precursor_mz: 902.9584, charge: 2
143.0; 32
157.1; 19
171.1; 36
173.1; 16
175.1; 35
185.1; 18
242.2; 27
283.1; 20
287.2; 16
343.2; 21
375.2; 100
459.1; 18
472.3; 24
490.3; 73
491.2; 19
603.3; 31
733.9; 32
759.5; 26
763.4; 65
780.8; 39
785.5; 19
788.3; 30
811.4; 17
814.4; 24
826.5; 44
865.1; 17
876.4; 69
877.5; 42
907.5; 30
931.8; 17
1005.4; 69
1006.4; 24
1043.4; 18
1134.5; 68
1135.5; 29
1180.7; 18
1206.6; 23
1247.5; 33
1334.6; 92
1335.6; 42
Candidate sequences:
  AVATQSLEELC[+57.0215]IN[+0.9840]SIR: 0.99
Modifications: carbamidomethylation on C11 and deamidation on N13; Formula: C75H129N21O28S; Mass error: -0.8 ppm; Share of listed intensity explained: 68%; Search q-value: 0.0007; Source protein: Transketolase (Tery_0450, Q119B5); Taxon: Trichodesmium erythraeum
Matched peaks: a(2) 143.0, y(1)-18 157.1, b(2) 171.1, y(1) 175.1, b(3) 242.2, b(4) 343.2, y(3) 375.2, y(4)-18 472.3, y(4) 490.3, y(4) 13C 491.2, y(5) 603.3, y(6) 763.4, y(7) 876.4, y(7) 13C 877.5, y(8) 1005.4, y(8) 13C 1006.4, y(9) 1134.5, y(9) 13C 1135.5, y(10) 1247.5, y(11) 1334.6, y(11) 13C 1335.6

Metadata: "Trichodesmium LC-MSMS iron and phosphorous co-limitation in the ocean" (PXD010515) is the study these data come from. The sample was prepared from Trichodesmium erythraeum IMS101. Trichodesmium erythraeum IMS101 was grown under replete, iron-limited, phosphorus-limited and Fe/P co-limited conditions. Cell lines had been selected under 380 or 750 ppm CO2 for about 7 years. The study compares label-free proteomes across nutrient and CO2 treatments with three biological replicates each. The peptides come from proteins digested with trypsin. Acquisition was done on Orbitrap Fusion. Fragment tolerance: 0.5 m/z.